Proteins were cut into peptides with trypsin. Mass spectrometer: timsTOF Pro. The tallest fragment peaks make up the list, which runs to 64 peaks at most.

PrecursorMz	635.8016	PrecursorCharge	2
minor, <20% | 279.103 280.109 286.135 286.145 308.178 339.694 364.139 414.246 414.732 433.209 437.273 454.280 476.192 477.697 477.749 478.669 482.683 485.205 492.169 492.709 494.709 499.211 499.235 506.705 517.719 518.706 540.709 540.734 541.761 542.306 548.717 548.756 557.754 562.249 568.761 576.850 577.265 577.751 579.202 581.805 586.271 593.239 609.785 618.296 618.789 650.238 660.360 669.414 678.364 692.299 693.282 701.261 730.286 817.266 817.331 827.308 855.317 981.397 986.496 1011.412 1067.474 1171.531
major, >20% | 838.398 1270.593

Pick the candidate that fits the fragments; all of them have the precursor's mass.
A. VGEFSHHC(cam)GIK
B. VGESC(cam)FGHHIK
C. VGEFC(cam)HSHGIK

C fits best.

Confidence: firm, 99%
Fragment matches: 454.28 [y4], 678.36 [y6], 838.40 [y7], 557.75 [y9++], 1171.53 [y10], 586.27 [y10++], 286.14 [b3], 433.21 [b4], 593.24 [b5], 817.33 [b7], 477.70 [b8++], 1011.41 [b9], 660.36 [y6-H2O], 548.76 [y9-H2O++], 577.27 [y10-H2O++], 577.75 [y10-NH3++], 1270.59 [p]